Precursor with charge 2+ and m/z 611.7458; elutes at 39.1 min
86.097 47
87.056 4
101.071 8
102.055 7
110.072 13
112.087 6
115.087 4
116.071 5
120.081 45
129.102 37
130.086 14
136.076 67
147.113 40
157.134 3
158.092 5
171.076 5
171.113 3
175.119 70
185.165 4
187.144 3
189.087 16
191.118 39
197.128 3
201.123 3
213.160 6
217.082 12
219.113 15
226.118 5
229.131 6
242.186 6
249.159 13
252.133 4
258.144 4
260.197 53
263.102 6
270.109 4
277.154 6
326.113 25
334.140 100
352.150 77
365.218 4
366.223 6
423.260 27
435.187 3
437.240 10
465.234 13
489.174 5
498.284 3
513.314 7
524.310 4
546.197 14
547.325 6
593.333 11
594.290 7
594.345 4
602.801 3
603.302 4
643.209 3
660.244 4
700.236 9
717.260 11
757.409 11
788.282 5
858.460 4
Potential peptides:
#1 AFDTAGNGYC[+47.9847]R (confidence 90%)
Chemical formula: C49H71N15O20S
Calculated mass: 1221.4721 Da
Cleavages seen: 9 of 10
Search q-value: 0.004
Protein match: Fatty acid synthase (FASN, P49327)
Species: Homo sapiens
Neutral mass: 1221.477 Da
Order not shown by the fragments: A1-F2
Peak assignments:
86.097 47 n/a
87.056 4 imm(N)
101.071 8 n/a
102.055 7 n/a
110.072 13 n/a
112.087 6 imm(R-NH3)
115.087 4 n/a
116.071 5 n/a
120.081 45 imm(F)
129.102 37 n/a
130.086 14 n/a
136.076 67 imm(Y)
147.113 40 n/a
157.134 3 n/a
158.092 5 y(1)-NH3
171.076 5 n/a
171.113 3 n/a
175.119 70 y(1)
185.165 4 n/a
187.144 3 n/a
189.087 16 int(DT-CO)
191.118 39 a(2)
197.128 3 n/a
201.123 3 n/a
213.160 6 n/a
217.082 12 int(DT)
219.113 15 b(2)
226.118 5 n/a
229.131 6 n/a
242.186 6 n/a
249.159 13 n/a
252.133 4 n/a
258.144 4 n/a
260.197 53 n/a
263.102 6 int(FD)
270.109 4 n/a
277.154 6 n/a
326.113 25 y(2)
334.140 100 b(3)
352.150 77 n/a
365.218 4 n/a
366.223 6 n/a
423.260 27 n/a
435.187 3 b(4)
437.240 10 n/a
465.234 13 n/a
489.174 5 y(3)
498.284 3 n/a
513.314 7 n/a
524.310 4 n/a
546.197 14 y(4)
547.325 6 n/a
593.333 11 n/a
594.290 7 n/a
594.345 4 n/a
602.801 3 n/a
603.302 4 n/a
643.209 3 y(5)-NH3
660.244 4 y(5)
700.236 9 y(6)-NH3
717.260 11 y(6)
757.409 11 n/a
788.282 5 n/a
858.460 4 n/a

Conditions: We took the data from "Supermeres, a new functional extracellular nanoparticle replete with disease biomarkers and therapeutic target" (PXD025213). This one is from Homo sapiens. Peptides were produced with trypsin as the protease. Acquired on Q Exactive Plus with HCD.